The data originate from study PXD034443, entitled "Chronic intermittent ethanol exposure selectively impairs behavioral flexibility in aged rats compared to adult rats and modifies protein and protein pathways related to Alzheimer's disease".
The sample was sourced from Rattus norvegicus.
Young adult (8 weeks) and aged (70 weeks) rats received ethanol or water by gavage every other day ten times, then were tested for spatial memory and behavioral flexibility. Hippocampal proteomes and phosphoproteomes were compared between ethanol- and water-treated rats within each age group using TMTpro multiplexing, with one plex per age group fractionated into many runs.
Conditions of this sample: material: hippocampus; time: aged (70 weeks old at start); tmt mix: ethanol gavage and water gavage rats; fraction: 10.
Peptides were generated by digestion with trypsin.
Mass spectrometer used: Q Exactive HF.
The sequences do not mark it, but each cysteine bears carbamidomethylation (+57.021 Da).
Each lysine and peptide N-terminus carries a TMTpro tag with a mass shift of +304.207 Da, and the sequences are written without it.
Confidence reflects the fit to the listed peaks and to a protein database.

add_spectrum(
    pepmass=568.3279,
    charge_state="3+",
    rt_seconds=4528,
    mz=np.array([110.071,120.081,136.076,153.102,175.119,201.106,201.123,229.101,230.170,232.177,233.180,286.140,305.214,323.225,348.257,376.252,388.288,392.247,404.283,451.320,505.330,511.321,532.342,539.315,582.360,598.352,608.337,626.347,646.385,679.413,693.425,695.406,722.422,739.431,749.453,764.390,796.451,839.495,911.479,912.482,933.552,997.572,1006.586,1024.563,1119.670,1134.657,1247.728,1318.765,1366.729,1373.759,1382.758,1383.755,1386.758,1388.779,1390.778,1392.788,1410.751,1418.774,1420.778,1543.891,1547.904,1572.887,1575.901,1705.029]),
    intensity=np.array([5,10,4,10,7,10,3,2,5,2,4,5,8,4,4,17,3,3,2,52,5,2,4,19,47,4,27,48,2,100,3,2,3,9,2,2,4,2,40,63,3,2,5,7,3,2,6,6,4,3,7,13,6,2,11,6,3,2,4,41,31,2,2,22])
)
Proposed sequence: AYSLGDLPMK (secure, 99%)
Theoretical neutral mass: 1701.9621 Da
Error: -0.1 ppm
Share of listed intensity explained: 55%
Bond coverage: 9 of 9
Protein's organism: Rattus norvegicus
Measured neutral mass: 1701.962 Da
Ions assigned:
immonium Y	136.076
int. PM-28	201.106
int. SL	201.123
int. PM	229.101
int. LGD	286.140
intact tag	305.214
a1	348.257
b1	376.252
y1	451.320
a2	511.321
b2	539.315
y2	582.360
a3	598.352
b3-18	608.337
b3	626.347
y3	679.413
b4	739.431
b5	796.451
b6	911.479
b7	1024.563